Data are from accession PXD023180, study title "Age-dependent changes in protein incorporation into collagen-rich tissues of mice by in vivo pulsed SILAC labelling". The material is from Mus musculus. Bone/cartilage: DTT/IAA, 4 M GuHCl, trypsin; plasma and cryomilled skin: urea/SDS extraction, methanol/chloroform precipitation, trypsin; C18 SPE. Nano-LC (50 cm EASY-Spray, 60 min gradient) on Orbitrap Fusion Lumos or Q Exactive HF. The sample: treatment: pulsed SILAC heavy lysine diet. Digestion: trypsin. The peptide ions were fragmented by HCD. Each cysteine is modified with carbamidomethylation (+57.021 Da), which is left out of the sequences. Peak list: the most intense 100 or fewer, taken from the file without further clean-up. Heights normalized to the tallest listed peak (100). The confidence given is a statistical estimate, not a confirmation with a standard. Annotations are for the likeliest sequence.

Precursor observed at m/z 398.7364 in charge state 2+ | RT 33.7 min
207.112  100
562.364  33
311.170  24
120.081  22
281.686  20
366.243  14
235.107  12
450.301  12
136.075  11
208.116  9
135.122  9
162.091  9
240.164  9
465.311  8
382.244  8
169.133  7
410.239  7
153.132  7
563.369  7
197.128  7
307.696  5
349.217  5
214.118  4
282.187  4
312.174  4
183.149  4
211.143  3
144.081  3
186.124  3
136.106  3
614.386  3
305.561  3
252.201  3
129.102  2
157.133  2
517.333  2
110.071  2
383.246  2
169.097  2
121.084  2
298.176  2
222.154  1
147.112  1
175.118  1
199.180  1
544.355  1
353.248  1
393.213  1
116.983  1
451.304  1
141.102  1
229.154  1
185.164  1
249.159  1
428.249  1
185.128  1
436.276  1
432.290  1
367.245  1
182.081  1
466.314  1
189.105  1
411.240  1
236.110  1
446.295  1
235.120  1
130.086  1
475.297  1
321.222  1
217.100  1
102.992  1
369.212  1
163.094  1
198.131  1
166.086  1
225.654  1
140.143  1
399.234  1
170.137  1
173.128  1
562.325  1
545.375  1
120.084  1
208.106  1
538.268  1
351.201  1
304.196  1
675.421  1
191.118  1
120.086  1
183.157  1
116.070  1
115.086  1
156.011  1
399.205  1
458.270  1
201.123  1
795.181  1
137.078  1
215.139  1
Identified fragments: 153.13 y1, 252.20 y2, 366.24 y3, 465.31 y4, 562.36 y5, 281.69 y5^2, 235.11 b2, 135.12 y1-H2O, 136.11 y1-NH3, 349.22 y3-NH3, 217.10 b2-H2O, 207.11 a2, 169.13 int(PV-CO), 186.12 int(VN-CO), 197.13 int(PV), 214.12 int(VN), 311.17 int(PVN), 410.24 int(PVNV), 120.08 F immonium, 121.08 F immonium iso1, 170.14 int(PV-CO) iso1, 198.13 int(PV) iso1, 208.12 a2 iso1, 236.11 b2 iso1, 282.19 y5^2 iso1, 312.17 int(PVN) iso1, 367.25 y3 iso1, 411.24 int(PVNV) iso1, 466.31 y4 iso1, 563.37 y5 iso1
Candidate: SFPVNVK(+6)
Confidence: 99%
Mods: a heavy SILAC label on K7
Elemental formula: C31[13C]6H59N9O10
Share of listed intensity explained: 73%
Bonds covered: 5 of 6
Protein match: Titin (Ttn, A2ASS6)
Residues: 25497-25503